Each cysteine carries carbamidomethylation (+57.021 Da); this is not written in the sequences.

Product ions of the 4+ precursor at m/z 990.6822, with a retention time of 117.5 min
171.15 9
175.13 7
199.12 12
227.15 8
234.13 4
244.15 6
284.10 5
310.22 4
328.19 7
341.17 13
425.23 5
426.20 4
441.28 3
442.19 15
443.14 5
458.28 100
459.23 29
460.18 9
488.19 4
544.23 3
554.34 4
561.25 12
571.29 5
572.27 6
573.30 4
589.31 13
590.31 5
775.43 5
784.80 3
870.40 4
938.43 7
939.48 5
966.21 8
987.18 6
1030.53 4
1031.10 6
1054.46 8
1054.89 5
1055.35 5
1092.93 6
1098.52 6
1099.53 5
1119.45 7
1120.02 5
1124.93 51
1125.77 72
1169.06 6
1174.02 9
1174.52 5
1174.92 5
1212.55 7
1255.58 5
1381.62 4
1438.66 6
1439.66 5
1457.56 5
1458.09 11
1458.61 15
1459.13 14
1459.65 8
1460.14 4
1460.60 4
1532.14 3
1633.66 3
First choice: TPENFPDAGLEMNYCRNPDGDKGPWCYTTDPSVR
Confidence: 0.90
PTMs: only the fixed ones; Chemical formula: C169H247N47O58S3; Theoretical neutral mass: 3958.6985 Da; Precursor error: +0.3 ppm; Share of listed intensity explained: 51%; Bonds covered: 11 of 33; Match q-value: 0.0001; Taxon: Mus musculus; Order not shown by the fragments: T1-P2, P6-K22, P24-W25, T28-D30, P31-V33
Fragment ions: {"171.15": "a2", "175.13": "y1", "199.12": "b2", "310.22": "b3-18", "328.19": "b3", "425.23": "b4-17", "441.28": "y4-17", "442.19": "b4", "443.14": "b4 13C", "458.28": "y4", "459.23": "y4 13C", "561.25": "a5", "571.29": "b5-18", "572.27": "b5-17", "589.31": "b5", "590.31": "b5 13C", "775.43": "y7", "938.43": "y8", "1098.52": "y9", "1099.53": "y9 13C", "1124.93": "y29(3+)", "1381.62": "y11", "1438.66": "y12", "1439.66": "y12 13C"}

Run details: Sample organism: Mus musculus. The digest was prepared with trypsin. Expect fragment mass errors of up to 0.5 m/z.